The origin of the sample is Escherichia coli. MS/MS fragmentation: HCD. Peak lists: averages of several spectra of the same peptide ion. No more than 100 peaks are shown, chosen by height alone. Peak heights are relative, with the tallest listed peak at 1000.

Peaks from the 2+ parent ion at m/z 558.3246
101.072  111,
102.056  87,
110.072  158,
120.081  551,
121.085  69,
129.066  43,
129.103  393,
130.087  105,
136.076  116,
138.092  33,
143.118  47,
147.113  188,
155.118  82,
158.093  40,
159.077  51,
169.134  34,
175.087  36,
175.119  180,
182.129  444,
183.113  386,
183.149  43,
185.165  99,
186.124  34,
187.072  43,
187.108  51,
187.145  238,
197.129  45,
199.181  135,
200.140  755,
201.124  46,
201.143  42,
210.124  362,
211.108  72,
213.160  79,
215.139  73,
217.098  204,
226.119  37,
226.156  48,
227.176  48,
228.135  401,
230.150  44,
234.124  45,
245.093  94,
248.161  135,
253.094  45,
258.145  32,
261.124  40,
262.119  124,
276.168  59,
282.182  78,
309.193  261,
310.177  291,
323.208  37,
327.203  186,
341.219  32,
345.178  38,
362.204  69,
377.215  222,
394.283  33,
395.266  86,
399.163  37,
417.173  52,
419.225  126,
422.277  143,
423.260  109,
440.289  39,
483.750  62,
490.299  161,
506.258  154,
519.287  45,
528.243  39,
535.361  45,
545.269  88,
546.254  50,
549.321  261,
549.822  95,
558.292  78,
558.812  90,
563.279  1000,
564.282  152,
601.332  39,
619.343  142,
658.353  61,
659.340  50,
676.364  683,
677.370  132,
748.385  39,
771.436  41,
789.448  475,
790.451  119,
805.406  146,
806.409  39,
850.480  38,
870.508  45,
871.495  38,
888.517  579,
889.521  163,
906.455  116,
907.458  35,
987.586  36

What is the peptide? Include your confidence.
  QVVLLGSGNTK: 99%

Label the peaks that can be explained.
a1 (101.072), y1-H2O (129.103), y1-NH3 (130.087), y1 (147.113), internal VL-CO (185.165), internal LL-CO (199.181), a2 (200.140), a2 iso1 (201.143), b2-H2O (210.124), b2-NH3 (211.108), internal VL (213.160), internal LL (227.176), b2 (228.135), y2-H2O (230.150), y2 (248.161), internal LGS (258.145), b3-H2O (309.193), b3-NH3 (310.177), b3 (327.203), y3-NH3 (345.178), y3 (362.204), y4 (419.225), b4-H2O (422.277), b4-NH3 (423.260), b4 (440.289), y5 (506.258), b5-H2O (535.361), y6-H2O (545.269), y6-NH3 (546.254), p-H2O++ (549.321), p-H2O++ iso1 (549.822), y6 (563.279), y6 iso1 (564.282), y7-H2O (658.353), y7-NH3 (659.340), y7 (676.364), y7 iso1 (677.370), y8-H2O (771.436), y8 (789.448), y8 iso1 (790.451), b9-H2O (850.480), y9-H2O (870.508), y9-NH3 (871.495), y9 (888.517), y9 iso1 (889.521), y10 (987.586)

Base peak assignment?
The m/z 563.279 peak is y6, meaning the last 6 residues (GSGNTK), charge 1+.

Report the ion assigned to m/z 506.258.
m/z 506.258 corresponds to y5, i.e. the last 5 residues (SGNTK), charge 1+.

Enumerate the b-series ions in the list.
b2, b3 and b4.